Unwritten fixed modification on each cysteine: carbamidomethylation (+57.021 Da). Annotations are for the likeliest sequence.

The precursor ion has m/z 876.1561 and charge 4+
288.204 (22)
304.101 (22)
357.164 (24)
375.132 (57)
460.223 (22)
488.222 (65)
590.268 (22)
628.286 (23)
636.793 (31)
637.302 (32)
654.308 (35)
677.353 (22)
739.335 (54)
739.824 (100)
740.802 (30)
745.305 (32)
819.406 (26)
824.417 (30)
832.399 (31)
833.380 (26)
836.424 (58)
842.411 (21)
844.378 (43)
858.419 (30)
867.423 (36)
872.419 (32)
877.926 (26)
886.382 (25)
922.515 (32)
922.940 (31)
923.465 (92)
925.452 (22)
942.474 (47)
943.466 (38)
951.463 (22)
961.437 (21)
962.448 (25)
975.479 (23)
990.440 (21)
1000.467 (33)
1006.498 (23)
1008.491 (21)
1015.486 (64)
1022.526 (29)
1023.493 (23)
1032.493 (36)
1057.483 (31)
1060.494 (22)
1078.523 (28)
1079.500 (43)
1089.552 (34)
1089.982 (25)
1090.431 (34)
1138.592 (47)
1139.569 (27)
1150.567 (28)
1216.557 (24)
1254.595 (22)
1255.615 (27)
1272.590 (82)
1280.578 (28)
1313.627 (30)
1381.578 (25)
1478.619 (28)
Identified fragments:
ion	m/z
b_2	304.10
internal PCV	357.16
b_3	375.13
a_4	460.22
b_4	488.22
internal PCVVGD	628.29
b_6	745.31
y_7-NH3	819.41
y_7	836.42
b_7	844.38
y_8	923.47
b_9	1000.47
y_17-H2O++	1006.50
y_17++	1015.49
y_9	1022.53
y_10	1150.57
ID: (+43.01)-MEAIPCVVGDEEVWTSDVQYQVSPFNHGHK
Est. probability: 40%
Neutral mass: 3500.595 Da

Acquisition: The analysed material came from Homo sapiens. Conditions of this sample: material: kidney biopsy, formalin-fixed paraffin-embedded; clinical group: focal segmental glomerulosclerosis (children). Enzyme used for proteolysis: trypsin. MS instrument: Q Exactive HF | fragmentation: HCD.